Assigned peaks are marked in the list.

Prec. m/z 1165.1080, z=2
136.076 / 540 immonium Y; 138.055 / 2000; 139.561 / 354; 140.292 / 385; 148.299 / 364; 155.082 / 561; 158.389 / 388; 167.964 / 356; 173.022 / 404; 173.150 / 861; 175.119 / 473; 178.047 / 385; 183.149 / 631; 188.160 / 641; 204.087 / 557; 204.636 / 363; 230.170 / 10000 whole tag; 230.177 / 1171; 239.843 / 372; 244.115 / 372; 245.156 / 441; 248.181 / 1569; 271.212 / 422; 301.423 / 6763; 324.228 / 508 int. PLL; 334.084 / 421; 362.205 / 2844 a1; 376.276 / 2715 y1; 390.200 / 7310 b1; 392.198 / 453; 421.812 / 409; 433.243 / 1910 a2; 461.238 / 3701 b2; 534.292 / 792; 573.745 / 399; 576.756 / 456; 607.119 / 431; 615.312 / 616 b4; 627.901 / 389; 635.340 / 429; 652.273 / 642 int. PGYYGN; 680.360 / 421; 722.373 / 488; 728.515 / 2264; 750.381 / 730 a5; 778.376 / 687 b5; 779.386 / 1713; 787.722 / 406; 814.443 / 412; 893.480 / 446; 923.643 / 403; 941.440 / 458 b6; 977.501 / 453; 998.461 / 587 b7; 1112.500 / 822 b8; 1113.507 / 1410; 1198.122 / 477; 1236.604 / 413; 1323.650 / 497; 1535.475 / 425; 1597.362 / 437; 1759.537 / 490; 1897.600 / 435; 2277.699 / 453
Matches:
* (tmt)-C(cam)APGYYGNPLLIGSTC(cam)K(tmt): very strong
PTMs: a TMT 6/10/11-plex tag on the N-terminus, carbamidomethylation on C1, carbamidomethylation on C16 and a TMT 6/10/11-plex tag on K17
Elemental formula: C98[13C]8H167N23[15N]2O29S2
Monoisotopic mass: 2328.2012 Da
Matched intensity: 49%
From protein: Laminin subunit alpha-4 (Lama4, P97927)
Residues: 169-185
Protein's organism: Mus musculus
Measured neutral mass: 2328.201 Da
Order not fixed by the main ion series: P3-G4, P9-C16

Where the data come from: Sampled organism(s): Mus musculus. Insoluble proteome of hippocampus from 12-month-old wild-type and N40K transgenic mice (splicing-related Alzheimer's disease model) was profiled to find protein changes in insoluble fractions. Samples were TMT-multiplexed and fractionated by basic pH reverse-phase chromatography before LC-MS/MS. Sample details: run type: fraction series; material: hippocampus; time: 12 months of age; extract: RIPA-insoluble fraction (8 M urea, 2% SDS); tmt mix: wild type and N40K transgenic; fraction: 25. Peptides were generated by digestion with trypsin. Precursors were fragmented using HCD; instrument: Q Exactive HF.